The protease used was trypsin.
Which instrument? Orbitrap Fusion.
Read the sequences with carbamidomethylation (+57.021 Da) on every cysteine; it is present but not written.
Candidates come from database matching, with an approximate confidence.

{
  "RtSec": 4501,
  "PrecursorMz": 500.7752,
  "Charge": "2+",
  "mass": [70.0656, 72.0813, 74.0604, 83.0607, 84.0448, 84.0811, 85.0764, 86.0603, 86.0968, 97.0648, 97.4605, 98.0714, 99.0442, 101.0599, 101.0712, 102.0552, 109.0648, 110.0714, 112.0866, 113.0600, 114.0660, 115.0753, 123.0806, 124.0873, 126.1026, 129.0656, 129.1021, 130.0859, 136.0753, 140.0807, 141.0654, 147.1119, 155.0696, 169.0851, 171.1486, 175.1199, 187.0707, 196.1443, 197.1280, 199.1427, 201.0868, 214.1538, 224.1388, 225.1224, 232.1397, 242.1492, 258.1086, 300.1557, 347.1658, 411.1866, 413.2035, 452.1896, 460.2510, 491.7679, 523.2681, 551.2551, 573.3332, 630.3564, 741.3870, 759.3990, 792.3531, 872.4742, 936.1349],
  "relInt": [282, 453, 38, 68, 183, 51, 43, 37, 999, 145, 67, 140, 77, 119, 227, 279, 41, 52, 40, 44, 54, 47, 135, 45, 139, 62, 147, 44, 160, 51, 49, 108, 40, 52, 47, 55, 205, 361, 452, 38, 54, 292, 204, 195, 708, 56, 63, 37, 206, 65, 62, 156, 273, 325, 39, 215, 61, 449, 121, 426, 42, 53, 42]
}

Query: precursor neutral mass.
Multiplying (m/z − 1.00728) by 2 gives a neutral mass of 999.536 Da.

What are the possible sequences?
QLEGLLDGR
Estimated confidence: very high

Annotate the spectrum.
E-H2O immonium 84.0448, L/I immonium 86.0968, a1 101.0712, E immonium 102.0552, R-NH3 immonium 112.0866, y1 175.1199, int. EG 187.0707, a2 214.1538, b2-H2O 224.1388, b2-NH3 225.1224, y2 232.1397, b2 242.1492, int. LEG 300.1557, y3 347.1658, b4-NH3 411.1866, y4 460.2510, precursor-H2O++ 491.7679, y5 573.3332, y6 630.3564, y7-H2O 741.3870, y7 759.3990, y8 872.4742

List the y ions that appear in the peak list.
y1, y2, y3, y4, y5, y6, y7 and y8.

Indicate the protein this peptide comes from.
Aminotransferase class V domain-containing protein (CHLRE_12g499600v5, A0A2K3D3B8), residues 173 to 181.

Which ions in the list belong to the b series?
b2.